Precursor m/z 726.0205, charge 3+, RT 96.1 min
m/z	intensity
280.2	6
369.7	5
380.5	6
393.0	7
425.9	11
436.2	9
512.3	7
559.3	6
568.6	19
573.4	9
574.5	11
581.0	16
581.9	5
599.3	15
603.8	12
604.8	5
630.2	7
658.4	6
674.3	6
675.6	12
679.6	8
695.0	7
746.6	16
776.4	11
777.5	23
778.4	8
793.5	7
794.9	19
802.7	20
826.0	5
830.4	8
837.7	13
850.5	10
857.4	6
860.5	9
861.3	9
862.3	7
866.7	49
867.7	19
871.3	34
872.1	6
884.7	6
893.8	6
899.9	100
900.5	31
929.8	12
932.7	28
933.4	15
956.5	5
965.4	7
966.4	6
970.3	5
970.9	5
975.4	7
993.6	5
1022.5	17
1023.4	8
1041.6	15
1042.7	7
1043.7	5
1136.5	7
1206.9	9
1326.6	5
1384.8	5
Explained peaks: y7++ 425.9 | y10-H2O++ 559.3 | y10++ 568.6 | b4 573.4 | y16+++ or b16+++ 581.0 | y4 599.3 | y11++ 603.8 | a5 658.4 | y6-NH3 776.4 | y15++ 802.7 | y7 850.5 | b16++ or y16++ 871.3 | y8 965.4 | y9 1022.5 | y9 isotope 1023.4 | b9 1041.6 | b9 isotope 1042.7 | b12 1326.6
Call: (fo)-IFFHLNAVALGDGGHYTC(cam)R [70%]; alternatively another sequence or form [30%]
Neutral mass: 2175.040 Da

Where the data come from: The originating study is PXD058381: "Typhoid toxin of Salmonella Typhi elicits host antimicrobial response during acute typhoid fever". Sample from Homo sapiens. Recorded for this sample: material: blood plasma, immunodepleted of 14 abundant proteins. Proteins were digested with trypsin. MS2 spectra: CID, acquired on LTQ Orbitrap Elite. Fragment masses are of low resolution, good to about 0.5 m/z.